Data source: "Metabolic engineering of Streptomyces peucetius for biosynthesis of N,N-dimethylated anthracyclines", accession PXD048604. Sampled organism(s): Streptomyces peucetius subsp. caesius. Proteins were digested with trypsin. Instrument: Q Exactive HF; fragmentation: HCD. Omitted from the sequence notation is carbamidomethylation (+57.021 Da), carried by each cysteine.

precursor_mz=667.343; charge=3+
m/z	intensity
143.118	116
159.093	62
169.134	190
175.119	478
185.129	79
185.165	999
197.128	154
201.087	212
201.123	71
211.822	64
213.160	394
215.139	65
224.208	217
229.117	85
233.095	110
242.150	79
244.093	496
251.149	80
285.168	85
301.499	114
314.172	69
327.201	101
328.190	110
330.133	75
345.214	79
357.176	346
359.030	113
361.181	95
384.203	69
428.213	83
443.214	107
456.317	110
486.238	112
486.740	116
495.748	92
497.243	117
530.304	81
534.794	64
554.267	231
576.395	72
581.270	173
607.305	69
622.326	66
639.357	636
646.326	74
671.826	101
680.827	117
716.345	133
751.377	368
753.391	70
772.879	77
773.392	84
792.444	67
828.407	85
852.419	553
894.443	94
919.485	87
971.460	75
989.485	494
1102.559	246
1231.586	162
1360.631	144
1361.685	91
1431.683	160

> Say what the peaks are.
mz,ion
185.165,a_2
852.419,y_8
244.093,int(DQ)
989.485,y_9
175.119,y_1
213.160,b_2
751.377,y_7
357.176,int(LDQ)
1102.559,y_10
201.087,int(AE)
581.270,y_5
1231.586,y_11
1431.683,y_13
1360.631,y_12
716.345,y_13(2+)
680.827,y_12(2+)
486.740,y_9-H2O(2+) 13C
486.238,y_9-H2O(2+)
328.190,b_3
443.214,int(LAEE)
671.826,y_12-H2O(2+)
361.181,y_3
894.443,y_16(2+)
828.407,y_15-NH3(2+)
229.117,int(LD)
428.213,int(DQLA)
251.149,int(LH)
185.129,int(LA)
242.150,int(QL)
772.879,y_14(2+)
971.460,y_9-H2O
201.123,int(LD-CO)
314.172,int(LAE)
607.305,y_11-H2O(2+)

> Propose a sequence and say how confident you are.
- VLDQLAEELHTGLGYADR | 99%

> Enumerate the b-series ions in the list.
b2 and b3.

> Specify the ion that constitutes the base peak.
That peak, m/z 185.165, is a_2: the first 2 residues (VL), charge 1+, minus CO.